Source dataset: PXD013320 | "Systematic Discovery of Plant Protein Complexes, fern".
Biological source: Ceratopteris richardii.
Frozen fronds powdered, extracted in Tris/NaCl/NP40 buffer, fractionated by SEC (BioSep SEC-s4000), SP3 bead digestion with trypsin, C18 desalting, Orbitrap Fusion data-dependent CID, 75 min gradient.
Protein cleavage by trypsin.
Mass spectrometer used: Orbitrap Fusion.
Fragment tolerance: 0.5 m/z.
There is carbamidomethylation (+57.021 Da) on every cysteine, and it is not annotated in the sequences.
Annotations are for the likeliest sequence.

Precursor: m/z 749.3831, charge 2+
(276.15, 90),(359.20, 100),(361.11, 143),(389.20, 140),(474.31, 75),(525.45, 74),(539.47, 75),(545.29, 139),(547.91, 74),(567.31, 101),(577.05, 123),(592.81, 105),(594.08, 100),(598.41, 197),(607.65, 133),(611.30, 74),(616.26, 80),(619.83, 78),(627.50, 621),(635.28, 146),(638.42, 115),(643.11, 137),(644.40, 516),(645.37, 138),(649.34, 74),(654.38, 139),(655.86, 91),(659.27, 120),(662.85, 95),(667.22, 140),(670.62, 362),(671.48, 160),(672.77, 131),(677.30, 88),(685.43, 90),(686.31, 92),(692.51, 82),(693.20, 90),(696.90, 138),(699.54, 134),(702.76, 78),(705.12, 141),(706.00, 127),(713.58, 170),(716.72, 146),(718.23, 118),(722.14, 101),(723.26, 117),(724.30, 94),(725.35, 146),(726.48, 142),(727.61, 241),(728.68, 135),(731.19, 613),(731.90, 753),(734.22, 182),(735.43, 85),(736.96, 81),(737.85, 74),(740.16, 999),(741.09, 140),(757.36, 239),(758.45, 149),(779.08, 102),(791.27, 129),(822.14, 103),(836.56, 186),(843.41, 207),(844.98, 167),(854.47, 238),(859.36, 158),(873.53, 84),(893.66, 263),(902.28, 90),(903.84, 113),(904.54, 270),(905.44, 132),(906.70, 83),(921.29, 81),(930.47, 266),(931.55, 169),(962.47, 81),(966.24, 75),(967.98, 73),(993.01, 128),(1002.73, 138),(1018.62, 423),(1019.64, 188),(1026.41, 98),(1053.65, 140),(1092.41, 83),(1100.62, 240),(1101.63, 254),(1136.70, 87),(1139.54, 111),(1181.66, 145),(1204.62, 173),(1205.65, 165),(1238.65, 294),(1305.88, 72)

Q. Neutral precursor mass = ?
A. Subtract 1.00728 from the m/z and multiply the result by 2: 1496.752 Da.

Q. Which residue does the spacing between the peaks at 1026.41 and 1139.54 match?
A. Peak-to-peak difference 113.13; matches leucine or isoleucine (L/I), residue mass 113.08.

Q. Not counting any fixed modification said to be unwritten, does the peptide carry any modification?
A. No modifications to list.

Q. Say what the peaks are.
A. {"359.20": "y3", "594.08": "b6", "619.83": "y11²⁺", "644.40": "y6", "645.37": "y6 M+1", "723.26": "b7-H2O", "740.16": "precursor-H2O²⁺", "757.36": "y7", "758.45": "y7 M+1", "904.54": "y8", "905.44": "y8 M+1", "1018.62": "y9", "1019.64": "y9 M+1", "1026.41": "b10", "1139.54": "b11", "1181.66": "y10", "1238.65": "y11"}

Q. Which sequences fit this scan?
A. DGSGYNFLGDIVLK
How sure: near certain

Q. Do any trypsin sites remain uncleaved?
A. Count: 0.

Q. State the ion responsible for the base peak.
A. Peak m/z 740.16 -> precursor-H2O²⁺: the whole peptide after loss of water.

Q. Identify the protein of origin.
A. Puromycin-sensitive aminopeptidase (KP509_03G019600, A0A8T2UXW5), residues 932 to 945; it is shared, with other genes numbering 2.